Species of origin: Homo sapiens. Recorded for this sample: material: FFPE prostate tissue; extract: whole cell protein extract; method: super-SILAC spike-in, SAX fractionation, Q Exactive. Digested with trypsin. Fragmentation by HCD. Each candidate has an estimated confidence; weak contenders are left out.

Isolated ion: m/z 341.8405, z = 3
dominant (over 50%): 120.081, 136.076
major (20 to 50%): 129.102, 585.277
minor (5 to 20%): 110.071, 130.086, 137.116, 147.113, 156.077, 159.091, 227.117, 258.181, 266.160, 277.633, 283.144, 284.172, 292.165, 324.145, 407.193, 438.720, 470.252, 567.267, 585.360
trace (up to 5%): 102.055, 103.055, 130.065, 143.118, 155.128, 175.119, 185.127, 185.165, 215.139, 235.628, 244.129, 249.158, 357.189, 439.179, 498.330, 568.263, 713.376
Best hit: FYKN(deam)WHK
Estimated probability: 0.70
Close rivals: FYKDWHK (0.25)
More than one sequence is compatible with the scan.
Fragment ions (first sequence):
110.07,H immonium
120.08,F immonium
129.10,y1-H2O
130.09,y1-NH3
136.08,Y immonium
147.11,y1
159.09,W immonium
227.12,y3-NH3^2
235.63,y3^2
244.13,internal KN(deam)
266.16,y2-H2O
277.63,b4^2
283.14,a2
284.17,y2
292.17,internal YK
324.15,internal WH
357.19,y5^2
407.19,internal YKN(deam)
438.72,y6^2
470.25,y3
567.27,y4-H2O
585.28,y4
713.38,y5